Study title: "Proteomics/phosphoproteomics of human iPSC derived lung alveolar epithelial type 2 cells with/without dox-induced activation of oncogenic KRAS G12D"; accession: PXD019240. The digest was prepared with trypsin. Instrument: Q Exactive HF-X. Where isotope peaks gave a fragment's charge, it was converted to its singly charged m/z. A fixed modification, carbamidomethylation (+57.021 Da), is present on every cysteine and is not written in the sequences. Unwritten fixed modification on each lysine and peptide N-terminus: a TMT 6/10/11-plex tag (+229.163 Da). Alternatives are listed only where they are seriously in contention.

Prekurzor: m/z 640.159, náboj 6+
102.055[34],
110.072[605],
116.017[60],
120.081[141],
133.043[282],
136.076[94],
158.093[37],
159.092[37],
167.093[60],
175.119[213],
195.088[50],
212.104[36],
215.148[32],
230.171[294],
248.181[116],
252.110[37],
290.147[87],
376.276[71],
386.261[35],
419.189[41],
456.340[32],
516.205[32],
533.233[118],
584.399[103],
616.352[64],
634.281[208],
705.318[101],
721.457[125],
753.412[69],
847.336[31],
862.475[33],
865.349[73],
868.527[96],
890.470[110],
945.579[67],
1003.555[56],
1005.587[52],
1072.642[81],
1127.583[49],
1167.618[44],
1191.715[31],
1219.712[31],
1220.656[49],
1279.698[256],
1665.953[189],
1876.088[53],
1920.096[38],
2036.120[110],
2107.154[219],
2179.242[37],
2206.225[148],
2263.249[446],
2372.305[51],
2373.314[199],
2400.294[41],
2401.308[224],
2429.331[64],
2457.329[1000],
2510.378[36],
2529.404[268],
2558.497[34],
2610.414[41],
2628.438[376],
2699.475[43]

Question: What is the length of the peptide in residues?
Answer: Its length is 30 residues.

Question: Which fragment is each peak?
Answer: [(175.119, "y1 +R"), (290.147, "y2 +D"), (419.189, "y3 +E"), (533.233, "y4 +N"), (634.281, "y5 +T"), (705.318, "y6 +A"), (865.349, "y7 +C"), (456.340, "b2 +IL"), (584.399, "b3 +Q"), (721.457, "b4 +H"), (868.527, "b5 +F"), (1005.587, "b6 +H"), (1665.953, "b10"), (1876.088, "b12 +PI"), (2036.120, "b13 +C"), (2107.154, "b14 +A"), (2206.225, "b15 +V"), (2263.249, "b16 +G"), (2400.294, "b17 +H"), (2457.329, "b18 +G"), (158.093, "y1-NH3"), (516.205, "y4-NH3"), (847.336, "y7-H2O"), (1220.656, "b18-NH3^2+"), (2610.414, "b20-NH3"), (2372.305, "a17"), (2429.331, "a18"), (167.093, "int(GH-CO)"), (195.088, "int(GH)"), (252.110, "int(GHG)"), (102.055, "immonium E"), (110.072, "immonium H"), (120.081, "immonium F"), (133.043, "immonium C(cam)"), (230.171, "intact tag")]

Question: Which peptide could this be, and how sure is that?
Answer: ILQHFHSESKPICAVGHGVAALCCATNEDR
P(correct): 0.99

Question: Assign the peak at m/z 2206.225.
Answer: The m/z 2206.225 peak is b15, meaning the first 15 residues (ILQHFHSESKPICAV), charge 1+.

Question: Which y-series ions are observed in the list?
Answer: y1, y2, y3, y4, y5, y6 and y7.